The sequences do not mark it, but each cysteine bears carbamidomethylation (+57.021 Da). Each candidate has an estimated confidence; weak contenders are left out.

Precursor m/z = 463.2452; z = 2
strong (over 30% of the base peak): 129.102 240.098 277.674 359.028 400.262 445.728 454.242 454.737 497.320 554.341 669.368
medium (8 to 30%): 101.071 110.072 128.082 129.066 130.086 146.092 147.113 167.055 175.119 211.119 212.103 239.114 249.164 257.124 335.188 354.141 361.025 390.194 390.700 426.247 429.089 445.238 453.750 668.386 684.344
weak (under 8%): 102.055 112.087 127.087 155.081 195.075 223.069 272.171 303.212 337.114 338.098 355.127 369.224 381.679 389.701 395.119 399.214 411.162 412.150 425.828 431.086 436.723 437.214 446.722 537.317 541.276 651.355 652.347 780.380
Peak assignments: 454.242 [parent-H2O++], 454.737 [parent-NH3++], 554.341 [y5], 669.368 [y6], 129.102 [y1-H2O], 277.674 [y5++], 497.320 [y4], 240.098 [b2-NH3], 400.262 [y3], 390.194 [b7++], 354.141 [b3-H2O], 335.188 [y6++], 390.700 [y7-NH3++], 239.114 [b2-H2O], 249.164 [y4++], 147.113 [y1], 257.124 [b2], 101.071 [a1], 130.086 [y1-NH3], 652.347 [y6-NH3], 127.087 [int GP-CO], 355.127 [b3-NH3], 112.087 [imm(R-NH3)], 303.212 [y2], 381.679 [b7-NH3++], 412.150 [b4-NH3], 537.317 [y5-NH3], 155.081 [int GP], 411.162 [b4-H2O], 399.214 [y7++]
Best hit: QQN[Deamidated]GPPRK [0.99]
Precursor mass error: -2.0 ppm; Share of listed intensity explained: 63%; Cleavages seen: 7 of 7; Organism: Homo sapiens; Neutral mass: 924.476 Da; Residues the ladder does not order: none

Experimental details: Species of origin: Homo sapiens. The enzyme used for digestion was trypsin. Fragmentation mode: HCD.